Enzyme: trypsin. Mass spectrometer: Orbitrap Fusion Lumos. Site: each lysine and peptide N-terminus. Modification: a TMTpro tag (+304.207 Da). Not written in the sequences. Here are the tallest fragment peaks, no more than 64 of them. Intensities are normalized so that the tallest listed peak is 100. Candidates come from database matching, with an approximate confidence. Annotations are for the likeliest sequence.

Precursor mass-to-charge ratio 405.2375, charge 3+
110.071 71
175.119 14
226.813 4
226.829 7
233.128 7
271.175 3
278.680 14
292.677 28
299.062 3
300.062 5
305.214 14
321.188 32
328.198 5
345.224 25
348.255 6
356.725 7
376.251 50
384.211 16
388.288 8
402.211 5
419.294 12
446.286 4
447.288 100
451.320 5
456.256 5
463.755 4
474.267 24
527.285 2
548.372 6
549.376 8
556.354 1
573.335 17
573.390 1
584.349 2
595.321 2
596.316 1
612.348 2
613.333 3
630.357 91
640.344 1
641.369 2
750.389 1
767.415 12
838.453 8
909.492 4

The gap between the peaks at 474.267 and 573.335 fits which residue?
gap=99.068; residue=valine (V); residue mass=99.068

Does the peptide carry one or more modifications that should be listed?
None to report.

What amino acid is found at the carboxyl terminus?
Arginine (R).

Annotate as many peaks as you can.
ion	m/z
b2	447.29
y6	630.36
Imm-H	110.07
b1	376.25
b4^2	321.19
b3^2	292.68
y3	345.22
y4	474.27
y5	573.34
y7^2	384.21
y1	175.12
whole tag	305.21
a2	419.29
y7	767.42
y8	838.45
a1	348.26
y3-NH3	328.20
y4-H2O	456.26
b7^2	463.76
y2-NH3	271.18
y6-NH3	613.33
b3	584.35
y6-H2O	612.35
b4	641.37
a3	556.35
y7-NH3	750.39

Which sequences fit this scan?
AAHGVEGIR
Chance of being right: 99%
Runners-up: nothing close

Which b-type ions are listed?
b1, b2, b3, b4 and b7.